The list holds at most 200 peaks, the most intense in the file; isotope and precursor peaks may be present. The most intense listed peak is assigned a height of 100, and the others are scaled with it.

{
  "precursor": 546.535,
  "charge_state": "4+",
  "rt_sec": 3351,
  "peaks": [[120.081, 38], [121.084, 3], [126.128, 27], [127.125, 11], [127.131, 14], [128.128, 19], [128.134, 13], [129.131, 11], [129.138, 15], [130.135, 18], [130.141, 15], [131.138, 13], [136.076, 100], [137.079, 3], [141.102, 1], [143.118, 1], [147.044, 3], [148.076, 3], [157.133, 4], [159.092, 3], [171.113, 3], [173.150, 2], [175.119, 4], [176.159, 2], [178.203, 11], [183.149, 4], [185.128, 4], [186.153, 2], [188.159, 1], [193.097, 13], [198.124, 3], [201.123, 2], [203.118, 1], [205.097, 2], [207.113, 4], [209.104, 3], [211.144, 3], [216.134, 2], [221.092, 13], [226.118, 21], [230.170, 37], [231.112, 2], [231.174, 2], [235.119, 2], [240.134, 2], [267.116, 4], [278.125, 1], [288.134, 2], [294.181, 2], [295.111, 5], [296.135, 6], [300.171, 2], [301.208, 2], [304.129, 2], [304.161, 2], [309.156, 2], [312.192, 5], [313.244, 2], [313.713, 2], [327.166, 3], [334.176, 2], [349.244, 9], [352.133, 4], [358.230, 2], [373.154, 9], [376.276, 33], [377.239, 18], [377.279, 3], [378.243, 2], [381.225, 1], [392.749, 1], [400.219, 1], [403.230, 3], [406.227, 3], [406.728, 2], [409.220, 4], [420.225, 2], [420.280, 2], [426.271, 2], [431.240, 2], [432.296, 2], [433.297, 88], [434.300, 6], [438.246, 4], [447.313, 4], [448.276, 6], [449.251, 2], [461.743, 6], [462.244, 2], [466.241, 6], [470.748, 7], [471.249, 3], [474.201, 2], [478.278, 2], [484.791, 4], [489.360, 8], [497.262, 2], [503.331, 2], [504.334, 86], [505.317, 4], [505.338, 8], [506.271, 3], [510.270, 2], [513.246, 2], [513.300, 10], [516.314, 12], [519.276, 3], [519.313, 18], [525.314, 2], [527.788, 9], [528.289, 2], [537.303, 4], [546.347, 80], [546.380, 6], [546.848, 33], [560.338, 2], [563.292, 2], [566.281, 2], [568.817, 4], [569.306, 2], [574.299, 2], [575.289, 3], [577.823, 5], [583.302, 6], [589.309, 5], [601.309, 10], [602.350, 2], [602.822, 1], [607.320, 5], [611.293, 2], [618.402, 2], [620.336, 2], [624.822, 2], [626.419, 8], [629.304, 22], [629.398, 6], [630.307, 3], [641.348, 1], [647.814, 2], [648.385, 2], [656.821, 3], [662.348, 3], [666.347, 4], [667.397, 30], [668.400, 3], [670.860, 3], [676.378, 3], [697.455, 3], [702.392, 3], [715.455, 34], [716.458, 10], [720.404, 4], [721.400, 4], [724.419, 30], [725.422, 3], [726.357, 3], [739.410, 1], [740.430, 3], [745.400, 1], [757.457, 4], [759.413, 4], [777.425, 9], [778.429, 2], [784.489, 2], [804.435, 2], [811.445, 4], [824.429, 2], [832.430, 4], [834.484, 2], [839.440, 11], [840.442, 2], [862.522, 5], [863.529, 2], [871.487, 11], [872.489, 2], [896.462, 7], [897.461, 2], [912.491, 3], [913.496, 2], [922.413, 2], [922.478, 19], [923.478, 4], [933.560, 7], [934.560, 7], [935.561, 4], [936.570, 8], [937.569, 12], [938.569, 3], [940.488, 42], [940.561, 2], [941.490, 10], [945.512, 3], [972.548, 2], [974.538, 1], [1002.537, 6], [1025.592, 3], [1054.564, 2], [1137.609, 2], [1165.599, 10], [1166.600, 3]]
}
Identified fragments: 136.08 (imm(Y)); 433.30 (y2); 504.33 (y3); 940.49 (b9); 120.08 (imm(F)); 230.17 (intact tag); 376.28 (y1); 724.42 (y5); 667.40 (y4); 126.13 (reporter); 629.30 (b6); 226.12 (internal PQ); 128.13 (reporter); 922.48 (b9-H2O); 130.14 (reporter); 130.14 (reporter); 129.14 (reporter); 127.13 (reporter); 221.09 (b2); 193.10 (a2); 131.14 (reporter); 128.13 (reporter); 839.44 (b8); 871.49 (y6); 129.13 (reporter); 127.13 (reporter); 1165.60 (b11); 601.31 (a6); 941.49 (b9 M+1); 373.15 (internal PQM(+15.99)); 505.34 (y3 M+1); 470.75 (b9 2+); 296.14 (internal SAH); 434.30 (y2 M+1); 583.30 (b11 2+); 461.74 (b9-H2O 2+); 312.19 (internal PIT); 295.11 (internal M(+15.99)F); 811.45 (a8); 923.48 (b9-H2O M+1); 183.15 (internal PI-CO); 352.13 (internal M(+15.99)FG); 537.30 (internal PITPQ); 409.22 (internal LSAH); 267.12 (internal M(+15.99)F-CO); 725.42 (y5 M+1); 726.36 (b7); 1166.60 (b11 M+1); 912.49 (a9); 668.40 (y4 M+1); 656.82 (b12 2+); 471.25 (b9 2+ M+1); 630.31 (b6 M+1); 377.28 (y1 M+1); 198.12 (internal PQ-CO); 211.14 (internal PI); 519.28 (b10 2+); 327.17 (internal TPQ); 121.08 (imm(F) M+1); 209.10 (internal AH); 171.11 (internal GL); 137.08 (imm(Y) M+1); 840.44 (b8 M+1); 294.18 (internal PIT-H2O); 510.27 (b10-H2O 2+); 309.16 (internal TPQ-H2O); 205.10 (internal FG); 1137.61 (a11); 449.25 (internal HPIT); 574.30 (b11-H2O 2+); 235.12 (internal HP); 872.49 (y6 M+1); 462.24 (b9-H2O 2+ M+1); 913.50 (a9 M+1); 201.12 (internal LS); 420.23 (b8 2+); 611.29 (b6-H2O); 334.18 (b3); 474.20 (internal TPQM(+15.99)); 647.81 (b12-H2O 2+); 231.17 (intact tag M+1); 143.12 (internal GL-CO); 278.13 (internal SAH-H2O)
Shortlist:
1. YGLSAHPITPQM(+15.99)FGYAGK(+229.16) (99%)
Elemental formula: C98[13C]4H152N23[15N]O27S
Calculated monoisotopic mass: 2182.1084 Da
Bonds covered: 14 of 17
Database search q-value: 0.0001
Protein: Sterol carrier protein 2 (Scp2, P32020)
Position in protein: 151-168
Species: Mus musculus
Precursor neutral mass: 2182.111 Da
Order not shown by the fragments: Y1-G2, S4-H6

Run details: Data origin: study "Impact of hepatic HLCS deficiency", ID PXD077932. The sample material stems from Mus musculus. Recorded for this sample: run type: fraction series; material: liver; genotype: Hlcs floxed; time: 24 h fasted; tmt mix: eGFP-injected control and iCre-injected Hlcs liver knockout; fraction: 4. enzyme=trypsin. Data were collected with HCD fragmentation on Orbitrap Fusion Lumos.